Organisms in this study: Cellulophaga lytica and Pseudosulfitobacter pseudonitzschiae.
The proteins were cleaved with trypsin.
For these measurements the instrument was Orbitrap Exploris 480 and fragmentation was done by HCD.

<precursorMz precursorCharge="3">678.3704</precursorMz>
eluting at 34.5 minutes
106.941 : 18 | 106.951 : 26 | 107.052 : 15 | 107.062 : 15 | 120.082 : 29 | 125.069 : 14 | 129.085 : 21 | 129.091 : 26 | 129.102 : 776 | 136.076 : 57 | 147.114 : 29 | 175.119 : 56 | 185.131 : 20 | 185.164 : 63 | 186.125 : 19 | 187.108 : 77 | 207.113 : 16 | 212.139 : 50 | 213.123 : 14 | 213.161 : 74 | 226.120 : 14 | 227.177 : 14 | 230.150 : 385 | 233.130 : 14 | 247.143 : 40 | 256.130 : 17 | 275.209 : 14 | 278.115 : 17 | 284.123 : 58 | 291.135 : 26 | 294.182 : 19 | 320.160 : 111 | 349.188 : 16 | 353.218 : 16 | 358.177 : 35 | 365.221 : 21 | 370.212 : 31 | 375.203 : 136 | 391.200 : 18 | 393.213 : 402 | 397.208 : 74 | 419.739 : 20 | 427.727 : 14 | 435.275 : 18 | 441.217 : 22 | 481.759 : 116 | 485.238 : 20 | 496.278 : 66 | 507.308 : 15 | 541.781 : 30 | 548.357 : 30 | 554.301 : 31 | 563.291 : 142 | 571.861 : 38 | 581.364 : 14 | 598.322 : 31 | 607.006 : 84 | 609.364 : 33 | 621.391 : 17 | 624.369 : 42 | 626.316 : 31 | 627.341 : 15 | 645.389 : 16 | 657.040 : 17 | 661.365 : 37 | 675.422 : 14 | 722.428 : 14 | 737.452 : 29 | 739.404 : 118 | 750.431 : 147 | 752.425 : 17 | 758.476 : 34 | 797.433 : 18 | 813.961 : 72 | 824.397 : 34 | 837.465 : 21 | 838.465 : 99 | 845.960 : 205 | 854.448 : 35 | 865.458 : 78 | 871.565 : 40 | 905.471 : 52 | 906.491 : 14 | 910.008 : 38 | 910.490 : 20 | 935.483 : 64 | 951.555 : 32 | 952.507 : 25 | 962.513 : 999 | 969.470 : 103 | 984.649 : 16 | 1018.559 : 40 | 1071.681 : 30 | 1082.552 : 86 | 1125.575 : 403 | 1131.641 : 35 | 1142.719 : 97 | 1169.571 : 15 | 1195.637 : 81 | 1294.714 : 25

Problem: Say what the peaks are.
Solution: 147.114 y(1)+ +K, 294.182 y(2)+ +F, 441.217 y(3)+ +M(ox), 554.301 y(4)+ +L, 370.212 y(6)++ +GK, 854.448 y(7)+ +D, 427.727 y(7)++, 969.470 y(8)+ +D, 485.238 y(8)++, 1082.552 y(9)+ +L, 541.781 y(9)++, 1195.637 y(10)+ +L, 598.322 y(10)++, 797.433 y(14)++, 845.960 y(15)++ +P, 910.008 y(16)++ +K, 607.006 y(16)+++, 626.316 b(6)+, 739.404 b(7)+ +L, 838.465 b(8)+ +V, 419.739 b(8)++, 951.555 b(9)+ +L, 129.102 y(1)-H2O+, 675.422 y(6)-CH4SO+, 905.471 y(8)-CH4SO+, 1018.559 y(9)-CH4SO+, 1131.641 y(10)-CH4SO+, 813.961 y(15)-CH4SO++, 935.483 b(17)-NH3++, 187.108 a(2)+, 657.040 precursor-CH4SO+++, 120.082 immonium F

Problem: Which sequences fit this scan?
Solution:
1) DVKPGELVLLDDGKLM(ox)FK, 0.99
Probably co-isolated: TKYPDAMLLFR/2 at m/z 677.87, with 175.119 y(1)+, 230.150 b(2)+, 393.213 b(3)+, 435.275 y(3)+, 548.357 y(4)+, 750.431 y(6)+, 865.458 y(7)+, 962.513 y(8)+, 1125.575 y(9)+